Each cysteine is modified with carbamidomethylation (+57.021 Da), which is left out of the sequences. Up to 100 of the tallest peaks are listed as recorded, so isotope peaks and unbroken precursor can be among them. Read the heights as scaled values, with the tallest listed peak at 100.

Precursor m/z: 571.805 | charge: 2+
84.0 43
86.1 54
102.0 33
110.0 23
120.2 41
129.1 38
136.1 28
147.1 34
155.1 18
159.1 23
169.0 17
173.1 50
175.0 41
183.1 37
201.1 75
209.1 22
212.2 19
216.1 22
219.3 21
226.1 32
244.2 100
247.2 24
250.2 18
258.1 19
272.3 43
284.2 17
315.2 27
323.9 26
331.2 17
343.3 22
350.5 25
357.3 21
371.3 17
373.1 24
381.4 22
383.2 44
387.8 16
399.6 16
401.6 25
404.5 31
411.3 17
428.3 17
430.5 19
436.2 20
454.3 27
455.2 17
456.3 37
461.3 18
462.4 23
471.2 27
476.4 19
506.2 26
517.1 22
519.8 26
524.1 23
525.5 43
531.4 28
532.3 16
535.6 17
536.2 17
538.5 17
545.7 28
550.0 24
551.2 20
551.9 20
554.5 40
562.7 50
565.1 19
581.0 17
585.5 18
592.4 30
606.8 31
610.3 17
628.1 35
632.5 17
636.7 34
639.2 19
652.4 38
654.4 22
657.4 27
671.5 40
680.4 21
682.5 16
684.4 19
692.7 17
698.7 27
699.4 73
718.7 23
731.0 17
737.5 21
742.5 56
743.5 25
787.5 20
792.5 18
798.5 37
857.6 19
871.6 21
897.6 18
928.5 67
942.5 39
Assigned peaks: 147.1 is y1, 357.3 is y3, 471.2 is y4, 671.5 is y6, 742.5 is y7, 871.6 is y8, 942.5 is y9, 201.1 is b2, 272.3 is b3, 129.1 is y1-H2O, 183.1 is b2-H2O, 383.2 is b4-H2O, 102.0 is a1, 173.1 is a2, 244.2 is y2 or a3, 454.3 is y4-NH3 or b5-H2O, 654.4 is b7-H2O or y6-NH3, 562.7 is parent-H2O^2, 86.1 is immonium L/I, 743.5 is y7+i
Best hit: EAAEAVTNIPK
Estimated confidence: 0.99
Chemical formula: C49H83N13O18
Protein match: Dynein heavy chain, cytoplasmic (TGME49_294550, S8FCG7)
Position in protein: 3477-3487
Protein's organism: Toxoplasma gondii
Observed mass: 1141.595 Da
Residues the ladder does not order: E1-A2, V6-T7, I9-P10

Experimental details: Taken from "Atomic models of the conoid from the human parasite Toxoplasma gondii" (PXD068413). The sample is from Toxoplasma gondii. Proteins were subjected to digestion with trypsin. Tandem mass spectra were obtained on Orbitrap Eclipse. Low-resolution MS/MS; allow 0.5 m/z on fragment masses.